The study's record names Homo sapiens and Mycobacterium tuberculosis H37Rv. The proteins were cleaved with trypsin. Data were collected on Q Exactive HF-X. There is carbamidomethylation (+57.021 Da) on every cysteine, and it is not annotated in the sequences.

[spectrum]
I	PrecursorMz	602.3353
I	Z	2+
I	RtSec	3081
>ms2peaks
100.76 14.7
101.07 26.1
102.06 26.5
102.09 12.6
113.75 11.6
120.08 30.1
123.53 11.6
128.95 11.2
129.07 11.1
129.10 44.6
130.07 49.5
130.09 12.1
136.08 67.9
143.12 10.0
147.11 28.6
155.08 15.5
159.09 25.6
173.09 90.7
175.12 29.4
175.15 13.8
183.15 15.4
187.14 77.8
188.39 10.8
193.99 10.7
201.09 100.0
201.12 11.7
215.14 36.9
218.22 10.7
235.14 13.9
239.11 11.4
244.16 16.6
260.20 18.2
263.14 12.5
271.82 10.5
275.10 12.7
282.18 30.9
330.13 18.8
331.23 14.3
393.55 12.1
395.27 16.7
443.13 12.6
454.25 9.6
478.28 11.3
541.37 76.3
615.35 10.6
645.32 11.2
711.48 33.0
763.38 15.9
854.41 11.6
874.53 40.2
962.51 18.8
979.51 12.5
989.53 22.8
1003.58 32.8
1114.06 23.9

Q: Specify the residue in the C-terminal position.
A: The residue is lysine (K).

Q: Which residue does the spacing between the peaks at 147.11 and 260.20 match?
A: Observed 113.09, residue mass 113.08, matched to leucine or isoleucine (L/I).

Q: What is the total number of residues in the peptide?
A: It has 11 residues.

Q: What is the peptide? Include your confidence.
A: AEEYGLPIAIK, probability 99%

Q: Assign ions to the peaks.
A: 102.06 E immonium, 129.10 y1-H2O, 130.09 y1-NH3, 136.08 Y immonium, 147.11 y1, 173.09 a2, 201.09 b2, 260.20 y2, 282.18 internal PIA, 330.13 b3, 331.23 y3, 395.27 internal LPIA, 541.37 y5, 711.48 y7, 874.53 y8, 1003.58 y9

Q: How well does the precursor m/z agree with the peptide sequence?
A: Theoretical m/z 602.3346; mass error +1.1 ppm.